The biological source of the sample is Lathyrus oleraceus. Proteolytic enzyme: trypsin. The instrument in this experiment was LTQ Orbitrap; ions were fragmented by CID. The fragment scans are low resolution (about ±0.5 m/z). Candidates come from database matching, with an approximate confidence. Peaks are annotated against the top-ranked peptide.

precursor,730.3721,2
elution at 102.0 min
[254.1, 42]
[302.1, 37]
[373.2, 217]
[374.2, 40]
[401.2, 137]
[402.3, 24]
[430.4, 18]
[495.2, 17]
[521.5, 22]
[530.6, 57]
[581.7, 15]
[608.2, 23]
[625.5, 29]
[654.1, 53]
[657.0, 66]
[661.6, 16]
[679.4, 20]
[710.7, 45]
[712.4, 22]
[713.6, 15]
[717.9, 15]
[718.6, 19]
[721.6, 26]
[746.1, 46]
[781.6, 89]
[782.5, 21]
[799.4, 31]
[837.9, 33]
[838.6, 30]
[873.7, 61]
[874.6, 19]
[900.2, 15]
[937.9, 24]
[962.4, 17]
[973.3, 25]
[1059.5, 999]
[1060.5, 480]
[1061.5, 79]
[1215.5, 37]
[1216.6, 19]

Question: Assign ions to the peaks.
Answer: 799.4: y6; 1059.5: y8; 1215.5: y10; 608.2: y10++; 657.0: y11++; 302.1: b3; 401.2: b4; 373.2: a4; 402.3: b4 iso1; 1060.5: y8 iso1; 1216.6: y10 iso1

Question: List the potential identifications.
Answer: FPGVPYTFFTQR
ID confidence: confident

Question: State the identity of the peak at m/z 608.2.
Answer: Peak m/z 608.2 -> y10++: the last 10 residues (GVPYTFFTQR), charge 2+.

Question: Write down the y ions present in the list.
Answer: y6, y8, y10 and y11.

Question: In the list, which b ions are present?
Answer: b3 and b4.

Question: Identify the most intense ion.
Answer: Ion y8 is the peak at m/z 1059.5: the last 8 residues (PYTFFTQR), charge 1+.